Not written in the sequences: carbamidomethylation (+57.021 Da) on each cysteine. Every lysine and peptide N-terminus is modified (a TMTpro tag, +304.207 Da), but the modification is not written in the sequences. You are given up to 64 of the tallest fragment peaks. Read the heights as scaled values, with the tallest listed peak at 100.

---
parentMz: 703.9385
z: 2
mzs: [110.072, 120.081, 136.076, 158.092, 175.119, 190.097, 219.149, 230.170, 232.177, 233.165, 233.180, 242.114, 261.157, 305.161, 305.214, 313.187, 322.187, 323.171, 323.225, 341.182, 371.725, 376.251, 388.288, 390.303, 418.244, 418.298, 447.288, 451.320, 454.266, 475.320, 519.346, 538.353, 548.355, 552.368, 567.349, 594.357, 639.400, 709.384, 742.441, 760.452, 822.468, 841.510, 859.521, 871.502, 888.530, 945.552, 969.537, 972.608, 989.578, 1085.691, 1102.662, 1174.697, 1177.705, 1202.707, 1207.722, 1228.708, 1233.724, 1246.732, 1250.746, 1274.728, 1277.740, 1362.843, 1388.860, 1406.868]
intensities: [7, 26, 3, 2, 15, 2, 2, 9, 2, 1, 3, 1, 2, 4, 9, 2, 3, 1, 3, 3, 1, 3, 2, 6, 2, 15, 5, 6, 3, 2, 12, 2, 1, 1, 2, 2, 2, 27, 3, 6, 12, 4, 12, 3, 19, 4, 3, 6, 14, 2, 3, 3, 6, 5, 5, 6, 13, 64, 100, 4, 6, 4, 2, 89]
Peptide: LTPGSVIIFR
Reliability: secure, 99%
Molecular formula: C60[13C]7H112N14[15N]2O16 | Calculated monoisotopic mass: 1405.8618 Da | Precursor mass error: +0.5 ppm | Bonds covered: 7 of 9 | From protein: Glycogen debranching enzyme (AGL, A0A9F2NVA4) | Protein's organism: Python bivittatus | Observed mass: 1405.862 Da | Order not shown by the fragments: P3-S5
Identified fragments: y1 175.119, y2 322.187, y4 548.355, y8 888.530, y9 989.578, b1 418.298, b2 519.346, b5 760.452, b6 859.521, b7 972.608, b8 1085.691, y1-NH3 158.092, y2-NH3 305.161, y3-NH3 418.244, y8-NH3 871.502, b5-H2O 742.441, b6-H2O 841.510, a1 390.303, prec 1406.868, int PGS 242.114, int PGSV 341.182, int PGSVI 454.266, int PGSVII 567.349, Imm-F 120.081, tag ion 305.214

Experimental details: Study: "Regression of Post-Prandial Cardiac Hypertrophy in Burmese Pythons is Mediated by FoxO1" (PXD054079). The analysed material came from Python bivittatus. Experimental condition: material: heart ventricle tissue; mixed: pooled feeding timepoints (TMT multiplex). The sample was digested using trypsin. For these measurements the instrument was Q Exactive HF-X. The peak lists were processed by MaxQuant, which moves fragments of known charge to their 1+ m/z.